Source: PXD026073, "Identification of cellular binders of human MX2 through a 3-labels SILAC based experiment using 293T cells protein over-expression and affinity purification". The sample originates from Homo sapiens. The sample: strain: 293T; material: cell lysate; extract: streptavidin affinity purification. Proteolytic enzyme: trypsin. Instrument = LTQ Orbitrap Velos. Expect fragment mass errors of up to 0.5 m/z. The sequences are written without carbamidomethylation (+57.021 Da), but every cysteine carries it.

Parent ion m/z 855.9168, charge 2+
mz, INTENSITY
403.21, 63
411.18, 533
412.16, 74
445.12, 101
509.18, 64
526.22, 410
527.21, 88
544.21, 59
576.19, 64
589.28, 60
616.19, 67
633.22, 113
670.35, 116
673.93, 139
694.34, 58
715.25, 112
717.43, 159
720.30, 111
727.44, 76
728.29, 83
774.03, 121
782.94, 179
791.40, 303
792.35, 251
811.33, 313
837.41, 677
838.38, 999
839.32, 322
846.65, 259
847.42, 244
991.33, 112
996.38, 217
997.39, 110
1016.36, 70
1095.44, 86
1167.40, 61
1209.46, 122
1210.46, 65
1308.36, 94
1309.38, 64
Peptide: YNSHNVYIMADKQK
Certainty: firm, 99%
Calculated monoisotopic mass: 1709.8195 Da
Intensity explained: 28%
Backbone bonds with an ion: 9 of 13
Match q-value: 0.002
Protein match: Green fluorescent protein (GFP, P42212)
Position in protein: 145-158
Organism: Aequorea victoria
Cleavage: one end was not made by the enzyme
Stretches of unproven order: Y1-N2, Y7-I8, A10-D11, K12-Q13
Annotation: 403.21 -> y3; 589.28 -> y5; 616.19 -> b5; 673.93 -> y11++; 715.25 -> b6; 717.43 -> y12++; 720.30 -> y6; 782.94 -> b13++; 846.65 -> parent-H2O++; 991.33 -> b8; 996.38 -> y8; 997.39 -> y8 13C; 1095.44 -> y9; 1209.46 -> y10; 1210.46 -> y10 13C; 1308.36 -> b11; 1309.38 -> b11 13C